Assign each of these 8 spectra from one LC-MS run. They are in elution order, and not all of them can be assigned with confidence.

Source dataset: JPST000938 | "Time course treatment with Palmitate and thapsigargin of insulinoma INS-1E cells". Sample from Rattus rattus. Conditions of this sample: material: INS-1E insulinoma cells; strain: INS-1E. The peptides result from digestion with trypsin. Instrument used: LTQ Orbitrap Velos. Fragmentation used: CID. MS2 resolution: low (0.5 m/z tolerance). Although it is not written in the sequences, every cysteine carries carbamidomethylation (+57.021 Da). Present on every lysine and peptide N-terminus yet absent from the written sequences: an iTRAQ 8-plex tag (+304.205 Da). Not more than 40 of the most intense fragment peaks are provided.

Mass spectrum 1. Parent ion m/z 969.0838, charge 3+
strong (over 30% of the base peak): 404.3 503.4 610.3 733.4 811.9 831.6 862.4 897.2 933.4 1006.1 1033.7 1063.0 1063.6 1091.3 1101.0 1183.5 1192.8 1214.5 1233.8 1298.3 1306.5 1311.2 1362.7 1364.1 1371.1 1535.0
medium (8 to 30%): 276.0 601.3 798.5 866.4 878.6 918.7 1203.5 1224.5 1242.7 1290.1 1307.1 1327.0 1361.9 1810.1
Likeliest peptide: LRTQDDGEDENNTW(diox)NGNSTQQM(ox)
How sure: 0.35
Alternatives: none close
Neutral mass: 2904.230 Da
Peak labels: y2-18 276.0, b8-18^2 601.3, y5 610.3, b13^2 897.2, b5 918.7, b14^2 1006.1, b6 1033.7, b15^2 1063.0, b16^2 1091.3, y10 1214.5, b19^2 1242.7, b20^2 1306.5, b21-18^2 1361.9

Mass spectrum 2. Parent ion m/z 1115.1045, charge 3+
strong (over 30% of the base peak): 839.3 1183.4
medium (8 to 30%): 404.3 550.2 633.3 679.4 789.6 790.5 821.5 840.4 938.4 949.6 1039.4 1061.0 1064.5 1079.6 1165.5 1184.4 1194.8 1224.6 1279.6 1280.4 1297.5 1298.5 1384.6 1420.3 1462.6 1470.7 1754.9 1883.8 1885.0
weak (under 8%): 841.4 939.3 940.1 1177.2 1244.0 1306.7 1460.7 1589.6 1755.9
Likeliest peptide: VNDGVCDCCDGT(-h2o)DEYNSGTVCENTCR
How sure: 0.35
Alternatives: VNDGVCDCCDGTD(-h2o)EYNSGTVCENTCR - 0.25; VNDGVCDCCD(-h2o)GTDEYNSGTVCENTCR - 0.25
Neutral mass: 3342.292 Da
Peak labels (first sequence): b1 404.3, y4 550.2, b3 633.3, y5 679.4, b5 789.6, b5 iso1 790.5, y6 839.3, y6 iso1 840.4, y7 938.4, y7 iso1 939.3, b6 949.6, y8 1039.4, b7 1064.5, y10-18 1165.5, y10 1183.4, y10 iso1 1184.4, b8 1224.6, b20-18^2 1244.0, y11-18 1279.6, y11-18 iso1 1280.4, y11 1297.5, y11 iso1 1298.5, b9 1384.6, y12 1460.7, y25^2 1470.7, y13 1589.6, b14 1883.8, b14 iso1 1885.0

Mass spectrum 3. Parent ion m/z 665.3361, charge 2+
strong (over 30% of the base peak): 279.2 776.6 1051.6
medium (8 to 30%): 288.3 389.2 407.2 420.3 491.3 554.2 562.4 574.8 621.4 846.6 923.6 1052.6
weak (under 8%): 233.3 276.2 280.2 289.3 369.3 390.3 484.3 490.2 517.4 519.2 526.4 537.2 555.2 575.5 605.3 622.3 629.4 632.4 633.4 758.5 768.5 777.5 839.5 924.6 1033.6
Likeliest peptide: DAATIM(ox)QPY
How sure: 0.99
Alternatives: none close
Explained intensity: 76% | Bond coverage: 6 of 8 | Neutral mass: 1328.658 Da | Termini: one end was not made by the enzyme
Peak labels: y2 279.2, y3-18 389.2, y3 407.2, b1 420.3, b2 491.3, y4-17 537.2, y4 554.2, y4 iso1 555.2, b3 562.4, b5-18 758.5, y6 768.5, b5 776.6, b5 iso1 777.5, y7 839.5, b6 923.6, b6 iso1 924.6, b7-18 1033.6, b7 1051.6, b7 iso1 1052.6

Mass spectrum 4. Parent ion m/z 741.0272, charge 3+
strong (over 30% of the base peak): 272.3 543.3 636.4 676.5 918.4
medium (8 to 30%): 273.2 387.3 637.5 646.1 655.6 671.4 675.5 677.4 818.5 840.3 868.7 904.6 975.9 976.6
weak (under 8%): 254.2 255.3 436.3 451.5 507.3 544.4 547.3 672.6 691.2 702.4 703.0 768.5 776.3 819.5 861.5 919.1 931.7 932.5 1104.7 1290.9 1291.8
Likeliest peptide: N(deam)SEPQDQGELFQGVDPR
How sure: 0.95
Alternatives: none close
Explained intensity: 68% | Bond coverage: 12 of 16 | Neutral mass: 2220.060 Da
Peak labels: y2 272.3, y3 387.3, b2 507.3, y5 543.3, y5 iso1 544.4, b3 636.4, b3 iso1 637.5, b9^2 646.1, y6 671.4, y6 iso1 672.6, b10^2 702.4, y7 818.5, y7 iso1 819.5, b12^2 840.3, b5 861.5, b13^2 868.7, b14^2 918.4, y8 931.7, b15^2 975.9, b6 976.6, b7 1104.7

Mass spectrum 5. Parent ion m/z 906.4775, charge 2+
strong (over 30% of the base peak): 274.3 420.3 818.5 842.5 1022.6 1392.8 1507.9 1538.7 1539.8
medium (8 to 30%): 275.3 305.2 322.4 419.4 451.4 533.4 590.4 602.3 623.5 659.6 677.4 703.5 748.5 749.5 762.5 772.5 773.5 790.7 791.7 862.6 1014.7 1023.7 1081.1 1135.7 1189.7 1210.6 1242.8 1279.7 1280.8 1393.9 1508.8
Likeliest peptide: DLGSLN(deam)GTFVNDVR
How sure: 0.75
Alternatives: none close
Neutral mass: 1810.940 Da
Peak labels: y2 274.3, b1 420.3, b2 533.4, b3 590.4, y5 602.3, b4-18 659.6, b4 677.4, y6 749.5, a5 762.5, b5-18 772.5, b5-18 iso1 773.5, b5 790.7, y9 1022.6, y9 iso1 1023.7, y10 1135.7, b9 1210.6, y12 1279.7, y12 iso1 1280.8, y13 1392.8, y13 iso1 1393.9, b12 1538.7, b12 iso1 1539.8

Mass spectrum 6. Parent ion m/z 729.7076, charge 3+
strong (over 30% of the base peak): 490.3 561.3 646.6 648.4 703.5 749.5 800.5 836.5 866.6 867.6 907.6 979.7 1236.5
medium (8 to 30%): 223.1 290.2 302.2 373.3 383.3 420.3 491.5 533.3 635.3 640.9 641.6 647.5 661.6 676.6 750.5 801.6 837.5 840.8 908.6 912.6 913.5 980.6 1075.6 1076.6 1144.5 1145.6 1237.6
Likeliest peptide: DLLGYLN(deam)GEASTSASIDR
How sure: 0.90
Alternatives: none close
Explained intensity: 68% | Bond coverage: 13 of 17 | Neutral mass: 2186.101 Da
Peak labels: y2 290.2, b1 420.3, y4 490.3, b2 533.3, y5 561.3, b9^2 640.9, b3 646.6, b3 iso1 647.5, y6 648.4, y13^2 661.6, b10^2 676.6, b4 703.5, y7 749.5, y8 836.5, y8 iso1 837.5, b5 866.6, b5 iso1 867.6, y9 907.6, y9 iso1 908.6, b6 979.7, b6 iso1 980.6, y11-18 1075.6, y11-17 or b7-18 1076.6

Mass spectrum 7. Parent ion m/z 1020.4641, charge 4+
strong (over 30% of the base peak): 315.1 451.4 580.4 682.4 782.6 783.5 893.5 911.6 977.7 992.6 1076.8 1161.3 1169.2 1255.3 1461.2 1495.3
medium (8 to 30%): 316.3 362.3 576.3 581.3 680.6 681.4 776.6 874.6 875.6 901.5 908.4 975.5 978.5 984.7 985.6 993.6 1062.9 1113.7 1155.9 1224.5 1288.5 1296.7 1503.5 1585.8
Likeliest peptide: LLDDISNGYDDTEDGGHTLGDCSYSYETTEK
How sure: 0.90
Alternatives: none close
Explained intensity: 36% | Bond coverage: 9 of 30 | Neutral mass: 4077.827 Da
Peak labels: y1 451.4, y2 580.4, y3 681.4, y4 782.6, y4 iso1 783.5, b5 874.6, y5 911.6, y16^2 1076.8, y7 1161.3, b25^2 1503.5

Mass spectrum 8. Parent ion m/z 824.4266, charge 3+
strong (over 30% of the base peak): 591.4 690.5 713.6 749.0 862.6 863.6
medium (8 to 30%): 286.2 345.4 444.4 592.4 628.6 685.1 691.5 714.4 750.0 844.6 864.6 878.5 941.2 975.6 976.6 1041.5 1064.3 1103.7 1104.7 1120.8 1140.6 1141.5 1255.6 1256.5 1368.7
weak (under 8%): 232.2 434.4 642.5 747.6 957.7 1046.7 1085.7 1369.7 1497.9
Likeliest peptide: EEADEYVDIGALN(deam)GVFVLGR
How sure: 0.98
Alternatives: none close
Explained intensity: 91% | Bond coverage: 15 of 19 | Neutral mass: 2470.258 Da
Peak labels: y2 232.2, y3 345.4, b1 434.4, y4 444.4, y5 591.4, y5 iso1 592.4, b8^2 628.6, b9^2 685.1, y6 690.5, y6 iso1 691.5, b10^2 713.6, y7 747.6, b11^2 749.0, y8-18 844.6, y8 862.6, y8 iso1 863.6, b5 878.5, b15^2 941.2, y9-18 957.7, y9 975.6, y9 iso1 976.6, b6 1041.5, y10 1046.7, b17^2 1064.3, y11 1103.7, y11 iso1 1104.7, b18^2 1120.8, b7 1140.6, b7 iso1 1141.5, b8 1255.6, b8 iso1 1256.5, b9 1368.7, b9 iso1 1369.7